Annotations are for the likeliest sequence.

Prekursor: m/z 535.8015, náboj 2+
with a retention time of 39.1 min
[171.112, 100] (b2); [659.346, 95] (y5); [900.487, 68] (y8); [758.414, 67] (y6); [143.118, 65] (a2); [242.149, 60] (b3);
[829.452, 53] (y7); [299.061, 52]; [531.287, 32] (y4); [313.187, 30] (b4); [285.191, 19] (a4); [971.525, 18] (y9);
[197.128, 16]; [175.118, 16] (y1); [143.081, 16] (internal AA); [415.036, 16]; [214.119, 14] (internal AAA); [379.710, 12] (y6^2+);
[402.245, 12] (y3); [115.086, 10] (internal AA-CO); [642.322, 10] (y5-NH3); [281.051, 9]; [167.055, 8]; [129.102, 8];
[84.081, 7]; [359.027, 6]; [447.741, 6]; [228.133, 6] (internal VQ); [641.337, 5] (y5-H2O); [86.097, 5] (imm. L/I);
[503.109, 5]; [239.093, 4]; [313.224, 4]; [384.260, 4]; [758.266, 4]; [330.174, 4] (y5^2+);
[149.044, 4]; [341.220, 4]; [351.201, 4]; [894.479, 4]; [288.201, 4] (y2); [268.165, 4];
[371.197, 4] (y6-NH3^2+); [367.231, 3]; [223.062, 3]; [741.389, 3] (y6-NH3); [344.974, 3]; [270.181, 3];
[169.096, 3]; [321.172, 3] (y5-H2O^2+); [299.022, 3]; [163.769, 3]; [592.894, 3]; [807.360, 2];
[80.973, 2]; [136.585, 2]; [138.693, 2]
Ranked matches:
#1 VAAAVQENIR - confident
Theoretical neutral mass: 1069.5880 Da | Matched intensity: 78% | Bond coverage: 9 of 9 | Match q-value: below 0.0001 | From protein: Asp23/Gls24 family envelope stress response protein (BATR1942_10480, A0ABN3ZDZ0) | Location: 90-99 | Measured neutral mass: 1069.588 Da | Residues the ladder does not order: none

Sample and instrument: Origin (species): Bacillus atrophaeus ATCC 9372. Sample details: strain: ATCC 9372; material: spores; extract: SDS-PAGE single band, trypsin digest. The sample was digested using trypsin. Acquired on Q Exactive HF.